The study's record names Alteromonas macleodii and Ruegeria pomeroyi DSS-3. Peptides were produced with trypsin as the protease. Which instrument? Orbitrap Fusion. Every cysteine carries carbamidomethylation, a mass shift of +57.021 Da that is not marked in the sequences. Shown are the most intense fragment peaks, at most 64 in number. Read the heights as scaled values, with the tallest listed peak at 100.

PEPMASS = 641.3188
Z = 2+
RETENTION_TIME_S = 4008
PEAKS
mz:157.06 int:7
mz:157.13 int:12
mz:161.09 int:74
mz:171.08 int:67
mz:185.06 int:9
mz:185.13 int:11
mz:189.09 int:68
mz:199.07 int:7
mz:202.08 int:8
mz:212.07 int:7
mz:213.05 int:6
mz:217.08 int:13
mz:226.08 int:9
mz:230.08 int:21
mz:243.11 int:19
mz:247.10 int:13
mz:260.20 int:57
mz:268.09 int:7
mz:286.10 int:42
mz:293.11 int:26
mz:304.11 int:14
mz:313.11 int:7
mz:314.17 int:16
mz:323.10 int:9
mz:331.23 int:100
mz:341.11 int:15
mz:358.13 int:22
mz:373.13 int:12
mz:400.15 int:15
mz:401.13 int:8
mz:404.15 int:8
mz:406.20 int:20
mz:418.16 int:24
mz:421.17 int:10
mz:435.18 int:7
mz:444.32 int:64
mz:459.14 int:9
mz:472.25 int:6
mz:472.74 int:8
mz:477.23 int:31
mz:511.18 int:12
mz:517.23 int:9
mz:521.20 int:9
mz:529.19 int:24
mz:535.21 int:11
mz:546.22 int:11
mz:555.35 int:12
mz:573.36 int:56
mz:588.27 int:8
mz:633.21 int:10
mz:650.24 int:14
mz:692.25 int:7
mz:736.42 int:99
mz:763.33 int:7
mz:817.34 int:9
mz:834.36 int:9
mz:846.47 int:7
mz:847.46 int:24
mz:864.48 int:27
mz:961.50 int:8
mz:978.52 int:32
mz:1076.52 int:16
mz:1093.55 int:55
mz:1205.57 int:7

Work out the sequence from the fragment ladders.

Neutral precursor mass: 1280.623 Da, from m/z 641.3188 at charge 2+.

Reading the y ions from the C-terminus, with water plus a proton (19.018) as the start:
y2 260.20: +241.18 = maybe K + L/I; order not shown
y3 331.23: +71.03 = A
y4 444.32: +113.09 = L/I
y5 573.36: +129.04 = E
y6 736.42: +163.06 = Y
y7 864.48: +128.06 = Q
y8 978.52: +114.04 = N
y9 1093.55: +115.03 = D
Delta (MH+ - last y): 188.08 = maybe G + M, or S + T; order not shown

Take a proton (1.007) as the start and read the b series from the N-terminus:
b2 189.09: +188.08 = maybe S + T; order not shown
b3 304.11: +115.02 = D
b4 418.16: +114.05 = N
b5 546.22: +128.06 = Q

These singly charged ions give only part of the sequence: (188.08 Da)DNQYELA(241.18 Da). L is written for L/I.

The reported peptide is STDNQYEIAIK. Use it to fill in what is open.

ST accounts for the 188.08 gap (calc. 188.080).
IK accounts for the 241.18 gap (calc. 241.179).
The whole peptide comes to 1280.625 Da, against 1280.623 measured.

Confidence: very high, 99%
Peak labels: {"y2": 260.20, "y3": 331.23, "y4": 444.32, "y5": 573.36, "y6": 736.42, "y7": 864.48, "y8": 978.52, "y9": 1093.55, "b2": 189.09, "b3": 304.11, "b4": 418.16, "b5": 546.22, "y5-H2O": 555.35, "y7-H2O": 846.47, "y7-NH3": 847.46, "y8-NH3": 961.50, "y9-NH3": 1076.52, "b2-H2O": 171.08, "b3-H2O": 286.10, "b4-H2O": 400.15, "b4-NH3": 401.13, "b5-NH3": 529.19, "b6-NH3": 692.25, "a2": 161.09, "internal IA-CO": 157.13, "internal IA": 185.13, "internal TD-H2O": 199.07, "internal DN-CO": 202.08, "internal TD": 217.08, "internal DN": 230.08, "internal NQ": 243.11, "internal YE": 293.11, "internal EIA": 314.17, "internal DNQ": 358.13, "internal QYE": 421.17, "internal YEIA": 477.23, "internal DNQY": 521.20, "internal NQYE": 535.21}